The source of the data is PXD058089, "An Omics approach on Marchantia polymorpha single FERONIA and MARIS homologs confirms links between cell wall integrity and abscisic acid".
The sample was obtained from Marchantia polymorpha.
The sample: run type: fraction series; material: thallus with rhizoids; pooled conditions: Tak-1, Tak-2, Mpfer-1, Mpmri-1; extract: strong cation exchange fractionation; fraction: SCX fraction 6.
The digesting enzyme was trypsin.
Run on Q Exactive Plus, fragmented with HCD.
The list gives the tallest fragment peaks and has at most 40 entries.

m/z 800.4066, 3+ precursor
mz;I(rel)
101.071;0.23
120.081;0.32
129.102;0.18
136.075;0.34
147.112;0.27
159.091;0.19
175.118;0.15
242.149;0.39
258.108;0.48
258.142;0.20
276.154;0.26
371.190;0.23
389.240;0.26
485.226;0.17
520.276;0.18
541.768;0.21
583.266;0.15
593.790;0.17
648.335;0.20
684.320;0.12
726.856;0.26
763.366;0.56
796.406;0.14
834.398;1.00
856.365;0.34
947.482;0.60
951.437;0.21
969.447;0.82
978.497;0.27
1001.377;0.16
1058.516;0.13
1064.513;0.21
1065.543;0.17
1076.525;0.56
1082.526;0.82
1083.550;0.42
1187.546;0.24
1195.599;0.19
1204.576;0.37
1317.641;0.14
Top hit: TPSSPDVDGLLLQEIADQMLEK (confidence 0.99)
Modified residues: none; Elemental formula: C103H171N25O38S; Calculated monoisotopic mass: 2398.1938 Da; Mass error: +1.8 ppm; Matched intensity: 75%; Precursor neutral mass: 2398.198 Da; Order taken from the database: T1-V7, D8-G9
Explained peaks: 101.07 Q immonium; 129.10 y1-H2O; 147.11 y1; 242.15 int. LQ; 258.11 int. QE; 258.14 a3; 276.15 y2; 371.19 int. LQE; 389.24 y3; 520.28 y4; 583.27 int. PSSPDV; 593.79 y10-H2O++; 648.34 y5; 684.32 b7; 763.37 y6; 834.40 y7; 856.37 b9; 947.48 y8; 951.44 b10-H2O; 969.45 b10; 1058.52 y9-H2O; 1064.51 b11-H2O; 1076.53 y9; 1082.53 b11; 1187.55 y10-NH3; 1204.58 y10